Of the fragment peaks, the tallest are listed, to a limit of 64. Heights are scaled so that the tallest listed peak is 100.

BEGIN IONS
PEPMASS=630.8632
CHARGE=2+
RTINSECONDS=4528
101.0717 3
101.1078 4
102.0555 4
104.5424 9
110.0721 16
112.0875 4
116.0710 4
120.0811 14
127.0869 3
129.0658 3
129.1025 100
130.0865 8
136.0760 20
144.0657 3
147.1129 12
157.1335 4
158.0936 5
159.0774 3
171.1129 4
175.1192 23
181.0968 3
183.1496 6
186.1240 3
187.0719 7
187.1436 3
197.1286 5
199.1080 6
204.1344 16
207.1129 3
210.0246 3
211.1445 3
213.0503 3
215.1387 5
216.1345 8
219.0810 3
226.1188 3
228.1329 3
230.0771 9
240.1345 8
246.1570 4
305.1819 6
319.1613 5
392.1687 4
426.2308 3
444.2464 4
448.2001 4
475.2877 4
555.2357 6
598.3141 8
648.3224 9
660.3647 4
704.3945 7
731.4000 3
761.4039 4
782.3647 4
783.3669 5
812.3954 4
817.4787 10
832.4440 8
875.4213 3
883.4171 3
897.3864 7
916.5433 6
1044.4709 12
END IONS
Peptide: DTKVITQGITGK (confidence 99%)
Mods: none
Chemical formula: C54H97N15O19
Calculated mass: 1259.7085 Da
Explained intensity: 39%
Protein's organism: Bordetella bronchiseptica
Assignments: 101.0717 [immonium Q], 101.1078 [immonium K], 129.1025 [y1-H2O], 130.0865 [y1-NH3], 147.1129 [y1], 186.1240 [y2-H2O], 204.1344 [y2], 305.1819 [y3], 426.2308 [b4-H2O], 444.2464 [b4], 475.2877 [y5], 704.3945 [y7], 817.4787 [y8], 916.5433 [y9]

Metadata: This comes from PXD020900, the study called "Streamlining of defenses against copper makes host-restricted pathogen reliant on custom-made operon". The sample originates from Bordetella bronchiseptica. The study examines how Bordetella species cope with copper excess. Bacteria grown in Stainer-Scholte medium with or without 2 mM CuSO4 were analysed by shotgun proteomics of soluble and insoluble fractions to find copper-induced proteins. French press lysis; ultracentrifugation into soluble and insoluble fractions; short SDS-PAGE stacking, one gel slice per sample, in-gel trypsin digestion; nanoLC C18 500 mm, 170 min gradient; Q Exactive HCD top-15 DDA. Sample conditions: material: cells; medium: Stainer-Scholte medium. For digestion, trypsin was used. These spectra were measured on Q Exactive.